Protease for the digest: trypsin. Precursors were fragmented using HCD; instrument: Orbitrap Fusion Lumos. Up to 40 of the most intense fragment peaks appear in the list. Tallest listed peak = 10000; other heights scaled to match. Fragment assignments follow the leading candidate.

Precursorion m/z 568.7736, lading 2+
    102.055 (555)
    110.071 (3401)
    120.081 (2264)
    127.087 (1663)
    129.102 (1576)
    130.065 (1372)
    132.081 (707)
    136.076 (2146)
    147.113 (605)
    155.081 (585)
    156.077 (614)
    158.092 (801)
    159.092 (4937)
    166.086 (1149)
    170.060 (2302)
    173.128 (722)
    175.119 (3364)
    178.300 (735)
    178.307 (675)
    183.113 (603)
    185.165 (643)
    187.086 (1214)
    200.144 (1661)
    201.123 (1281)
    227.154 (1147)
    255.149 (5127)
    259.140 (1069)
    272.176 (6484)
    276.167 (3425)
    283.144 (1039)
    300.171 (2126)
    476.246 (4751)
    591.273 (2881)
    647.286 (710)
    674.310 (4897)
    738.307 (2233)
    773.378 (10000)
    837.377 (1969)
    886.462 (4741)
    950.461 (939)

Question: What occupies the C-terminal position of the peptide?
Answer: R, that is, arginine.

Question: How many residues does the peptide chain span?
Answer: It has 9 residues.

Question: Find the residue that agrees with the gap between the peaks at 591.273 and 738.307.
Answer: The peaks are 147.034 apart, matching methionine (M) with oxidation with residue mass 147.035.

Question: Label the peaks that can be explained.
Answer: y1 +R 175.12, y2 +T 276.17, y4 +AE 476.25, y5 +D 591.27, y6 +M(ox) 738.31, y7 +V 837.38, y8 +L 950.46, b2 +WL 300.17, y1-NH3 158.09, y2-NH3 259.14, y6-CH4SO 674.31, y7-CH4SO 773.38, y8-CH4SO 886.46, a2 272.18, imm. E 102.06, imm. W 159.09

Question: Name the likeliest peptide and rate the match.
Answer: WLVM(ox)DAETR
Reliability: almost certain

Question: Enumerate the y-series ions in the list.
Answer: y1, y2, y4, y5, y6, y7 and y8.

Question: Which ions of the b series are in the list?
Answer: b2.